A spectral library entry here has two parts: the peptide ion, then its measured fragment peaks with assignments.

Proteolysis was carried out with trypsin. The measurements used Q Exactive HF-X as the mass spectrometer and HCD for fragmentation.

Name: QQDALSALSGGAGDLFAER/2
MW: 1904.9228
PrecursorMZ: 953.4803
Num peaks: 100
101.0725 119 a1
119.9433 37
120.0823 125 Imm-F
128.0837 34
129.0673 79 GA internal
129.1040 110
136.0772 51
146.0944 129
157.1354 34
159.0938 56
175.1212 292 y1
200.1416 85
201.1262 52 LS internal
211.1209 38
216.8447 45
228.1377 75
239.1169 102 b2-18
240.1005 250 b2-17
242.1534 57
244.0960 81 QD internal
254.1530 39 ALS-18 internal
257.1275 222 b2
272.1638 61 ALS internal
300.1597 37 DAL internal
300.9389 76
304.1643 93 y2
315.1342 85 QDA internal
327.1354 34
354.1442 140 b3-18
355.1286 691 b3-17
363.1717 41
369.1436 56
372.1554 106 b3
375.2030 193 y3
398.1707 193
417.2256 39
425.1826 199 b4-18
426.1669 999 b4-17
428.2256 63
440.2197 52
443.1934 203 b4
491.2610 38
493.2483 44
494.2342 40
510.2749 44
511.2567 75
512.2184 40
522.2764 123 y4
528.2886 83
538.2693 157 b5-18
539.2529 421 b5-17
556.2809 142 b5
580.8239 69
581.3134 50
583.2463 64
607.2947 43
608.2767 173
625.2993 75 b6-18
626.2891 127 b6-17
627.3014 40
635.3587 393 y5
643.3126 60 b6
679.3123 200
686.3600 65 a7
696.3397 116 b7-18
697.3324 74
714.3461 76 b7
750.3845 40 y6
799.4359 44 a8
801.4278 49
801.9473 36
807.4102 193 y7
809.4171 90
827.4385 52 b8
878.4468 109 y8
896.4482 33
897.4532 36
935.4709 273 y9
944.4777 598 p-18(2+)
944.9763 880 p-18(2+) 13C
964.5076 61
992.4901 638 y10
1064.5989 43
1079.5253 991 y11
1129.5194 35
1160.6322 89
1163.6105 55
1170.6636 53
1192.6094 555 y12
1263.6497 393 y13
1332.6698 50 y14-18
1350.6826 729 y14
1382.7426 42
1463.7627 162 y15
1464.7625 172 y15 13C
1534.8116 77 y16
1535.7924 88
1601.8684 42
1649.8341 110 y17
1650.8381 139 y17 13C
Certainty: very strong

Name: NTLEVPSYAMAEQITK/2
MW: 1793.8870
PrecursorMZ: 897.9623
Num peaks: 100
101.0723 14 Imm-Q
120.0827 29
129.1040 31 y1-18
130.0878 14 y1-17
136.0774 28 Imm-Y
137.6200 40
137.7314 18
143.0829 14
147.1146 27 y1
171.0786 26
185.0942 14 PS internal
185.1306 11
187.1470 18 TL-28 internal
188.1052 70 a2
197.1304 19 VP internal
198.0897 60 b2-18
201.1265 16 EV-28 internal
210.0282 30
211.1097 12 EV-18 internal
214.1210 12
215.1420 55 TL internal
216.1006 270 b2
228.1367 20
229.1210 15 EV internal
230.0807 24
243.1369 151 LE internal
248.1634 25 y2
267.1480 12
283.1799 27
284.1626 20 VPS internal
285.1602 15
300.9482 23
301.1907 77 a3
311.1752 118 b3-18
312.1553 25
315.1710 28
325.1548 13
326.1764 23 EVP internal
328.1536 15
329.1863 169 b3
342.2068 86 LEV internal
343.1656 45
344.1861 53 TLE internal
361.2488 14 y3
383.2341 12
408.1888 20
413.2083 13 EVPS internal
419.1978 21 PSYA internal
426.2020 34
427.2267 21
430.2357 46 a4
440.2194 91 b4-18
441.2037 70 b4-17
442.2311 12
443.2559 19 TLEV internal
444.2122 23
458.2300 539 b4
489.3099 54 y4
494.2682 20
511.2959 18
512.2783 35
521.2795 13
522.2639 15
529.3022 40 a5
539.2886 91 b5-18
540.2799 43
550.2436 21 PSYAM internal
557.3001 82 b5
568.1305 51
618.3530 45 y5
619.8170 63 y11(2+)
621.2771 24 PSYAMA internal
669.3545 24 y12(2+)
689.3927 53 y6
711.8916 21
712.4044 15
750.3170 35
767.3535 15
820.4346 52 y7
860.3717 16
878.3818 65
879.3738 18
891.4720 59 y8
963.4666 12
988.5501 13
991.4655 67
1054.5338 35 y9
1059.5829 12
1090.5392 13
1092.5131 27
1094.6428 22
1141.5717 34 y10
1220.6134 32 y11-18
1221.6017 25 y11-17
1238.6230 999 y11
1250.6090 14
1337.6946 126 y12
1448.7257 11 y13-18
1466.7350 80 y13
1579.8121 22 y14
Certainty: very strong

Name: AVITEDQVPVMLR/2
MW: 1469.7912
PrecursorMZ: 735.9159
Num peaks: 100
102.0562 25 Imm-E
120.0826 84
129.1040 116
130.0661 24
130.0880 53
133.0877 103
136.0775 156
141.1040 38
143.1198 170 a2
147.1147 121
159.0777 49
169.0997 76
171.1151 305 b2
171.1508 60
175.1222 83 y1
177.1151 41
186.0888 26
187.0737 82
187.1465 57
191.0832 25
197.1309 59
199.1474 31
199.1827 38
201.1260 292
203.1049 32
215.1418 113
228.1375 29
229.1212 65
231.0990 43
233.1677 46
239.1772 36
244.0961 50
244.1686 125
258.1114 25
258.1477 68
260.1984 34
276.1591 76
284.2007 108 b3
288.2061 40 y2
298.1436 96
300.9448 49
322.1580 25
326.1749 43
346.1284 30 TED internal
349.1235 26
366.1487 51
367.2379 51 b4-18
373.1392 31 EDQ internal
385.2496 66 b4
411.2294 39
419.2485 56 y3
474.1882 45 TEDQ internal
476.2413 30
496.2829 30 b5-18
533.2906 25
557.3382 31
573.3171 24
589.3257 33
598.3501 27 y5-17
612.8365 33
615.3726 711 y5
621.8403 999
673.3584 37
676.0145 29
678.3860 51
686.3528 42
704.3547 50
714.4425 135 y6
742.9079 32
757.3799 33 b7
785.4898 65
786.4615 36
791.4131 25
800.4220 40
825.4841 29
831.4330 41
832.4471 79
838.4684 37
842.5015 160 y7
862.4550 23
864.9363 48
879.3934 30
902.4677 33
915.4883 25
921.4816 72
945.5374 68
957.5303 271 y8
967.5223 53
1026.4462 31
1055.5986 33
1068.5699 25 y9-18
1074.5823 43
1086.5741 205 y9
1096.5723 28
1097.5110 52
1098.5115 53
1145.6149 46
1187.6237 351 y10
1242.6752 138
1300.7100 78 y11
Certainty: very strong

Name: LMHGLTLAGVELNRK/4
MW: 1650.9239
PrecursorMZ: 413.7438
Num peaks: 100
102.0565 195 Imm-E
110.0729 325 Imm-H
120.0823 54
129.0676 41 AG internal
129.1039 469 y1-18
142.1242 44
143.1198 63 GL-28 internal
147.1147 60 y1
156.0787 479
157.0991 141 GV internal
157.1354 99 LA-28 internal
169.1358 125
171.1149 37 GL internal
177.1045 50
183.1152 42
185.1308 75 LA internal
187.1465 198 LT-28 internal
195.0905 83 HG internal
197.1312 55 LT-18 internal
200.1419 118 LN-28 internal
201.0895 44
214.1214 45
215.1418 80 LT internal
217.1392 62 a2
228.1372 104 LN internal
229.1221 41 VE internal
235.1104 66
242.1525 40 LAG internal
251.1536 38
262.6573 280
265.6770 63 y4(2+)
269.1101 130 MH internal
269.1642 43
276.1760 59
286.1426 50 GVE internal
290.1653 47
290.6709 61
292.6668 184
300.1594 119
300.9333 62
304.1747 61
308.1747 61 HGL internal
313.1823 139
313.2266 39
318.1739 52 b6-18(2+)
320.1817 41
321.1946 175 y5-18(2+)
326.1325 60 MHG internal
326.1861 160
327.1830 50 b6(2+)
330.1987 171 y5(2+)
354.1263 75
357.1808 44 ELN internal
360.7184 107
369.7266 56
379.7342 205 y6(2+)
382.1997 96 b3
391.2137 112
400.1671 298
400.2333 44 y3-17
402.2516 57
408.2455 656 y7(2+)
409.2235 64 HGLT internal
411.2213 58 a4
417.2620 240 y3
427.2357 196
434.7585 44 y8-18(2+)
439.2168 147 b4
443.7641 999 y8(2+)
500.3075 134 y9(2+)
513.2482 203
514.2590 48
520.2612 38
521.2980 74
522.2509 53
524.3107 65 a5
530.3472 422 y4
531.2893 65
538.2699 82
540.2677 51
552.3031 145 b5
556.2797 57
609.3162 83
612.3206 174
625.3595 50 a6
627.3209 40
635.3409 301 b6-18
641.3843 99 y5-18
642.3701 76 y5-17
653.3518 265 b6
659.3916 726 y5
683.3600 82
687.3868 45
712.4043 42
748.4239 47 b7-18
758.4470 86
766.4338 53 b7
781.4117 48
815.4813 207 y7
886.5262 108 y8
Certainty: very strong